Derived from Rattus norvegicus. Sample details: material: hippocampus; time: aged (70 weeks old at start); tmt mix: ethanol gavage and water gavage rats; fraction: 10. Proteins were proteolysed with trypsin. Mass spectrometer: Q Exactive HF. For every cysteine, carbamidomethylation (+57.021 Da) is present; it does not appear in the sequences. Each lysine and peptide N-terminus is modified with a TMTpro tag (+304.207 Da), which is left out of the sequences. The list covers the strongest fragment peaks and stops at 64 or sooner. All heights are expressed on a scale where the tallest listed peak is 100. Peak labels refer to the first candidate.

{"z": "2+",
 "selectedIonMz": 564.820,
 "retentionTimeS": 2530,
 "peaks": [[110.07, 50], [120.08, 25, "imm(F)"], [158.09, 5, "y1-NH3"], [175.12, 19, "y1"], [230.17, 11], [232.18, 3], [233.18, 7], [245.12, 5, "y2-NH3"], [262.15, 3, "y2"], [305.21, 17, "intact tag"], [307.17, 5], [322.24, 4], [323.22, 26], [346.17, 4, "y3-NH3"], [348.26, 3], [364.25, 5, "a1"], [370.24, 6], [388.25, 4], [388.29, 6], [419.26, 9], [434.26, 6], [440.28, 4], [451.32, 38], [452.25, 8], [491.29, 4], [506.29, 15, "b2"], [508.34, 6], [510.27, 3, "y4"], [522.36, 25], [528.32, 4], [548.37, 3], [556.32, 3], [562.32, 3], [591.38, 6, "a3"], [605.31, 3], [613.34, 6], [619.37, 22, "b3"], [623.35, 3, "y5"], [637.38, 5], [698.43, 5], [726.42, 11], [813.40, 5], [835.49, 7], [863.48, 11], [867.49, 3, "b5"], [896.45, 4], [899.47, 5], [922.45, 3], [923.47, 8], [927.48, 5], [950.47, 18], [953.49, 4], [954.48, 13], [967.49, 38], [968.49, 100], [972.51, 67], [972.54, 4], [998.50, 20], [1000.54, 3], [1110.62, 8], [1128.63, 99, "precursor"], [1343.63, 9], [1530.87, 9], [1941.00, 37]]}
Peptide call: SNLFTSR [55%]; else SNIFTSR [30%]